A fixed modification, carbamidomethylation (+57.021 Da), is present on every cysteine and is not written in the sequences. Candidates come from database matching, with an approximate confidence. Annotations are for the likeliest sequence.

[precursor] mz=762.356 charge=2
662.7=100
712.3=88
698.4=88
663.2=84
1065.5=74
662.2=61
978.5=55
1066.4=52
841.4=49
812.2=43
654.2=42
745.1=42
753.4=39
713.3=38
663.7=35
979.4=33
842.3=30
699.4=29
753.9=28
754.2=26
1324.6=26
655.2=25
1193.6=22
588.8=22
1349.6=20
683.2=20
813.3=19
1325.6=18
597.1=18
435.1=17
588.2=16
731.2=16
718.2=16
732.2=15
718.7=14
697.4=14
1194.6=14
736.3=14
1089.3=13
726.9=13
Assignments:
- 435.1: y3
- 662.7: y11++
- 683.2: b6
- 712.3: y6
- 713.3: y6 13C
- 726.9: y12++
- 753.4: precursor-H2O++
- 812.2: b7
- 813.3: b7 13C
- 841.4: y7
- 842.3: y7 13C
- 978.5: y8
- 979.4: y8 13C
- 1065.5: y9
- 1066.4: y9 13C
- 1089.3: b10
- 1193.6: y10
- 1194.6: y10 13C
- 1324.6: y11
- 1325.6: y11 13C
- 1349.6: b12
Interpretation: AQMQSHEGGYFIR - 0.99
Calculated monoisotopic mass: 1522.6987 Da; Precursor neutral mass: 1522.697 Da; Residues the ladder does not order: G8-Y10, F11-I12

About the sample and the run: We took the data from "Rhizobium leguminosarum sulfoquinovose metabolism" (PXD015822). Sample origin: Rhizobium cf. leguminosarum. Whole-cell lysates in SDS buffer, acetone precipitation, urea/thiourea resuspension, TCEP reduction, chloroacetamide alkylation, overnight trypsin digestion, C18 StageTip cleanup; label-free DDA on LTQ Orbitrap Elite. Recorded for this sample: material: whole cell lysate; treatment: sulfoquinovose. The digest was prepared with trypsin. Recorded with CID fragmentation (instrument: LTQ Orbitrap Elite). The fragment scans are low resolution (about ±0.5 m/z).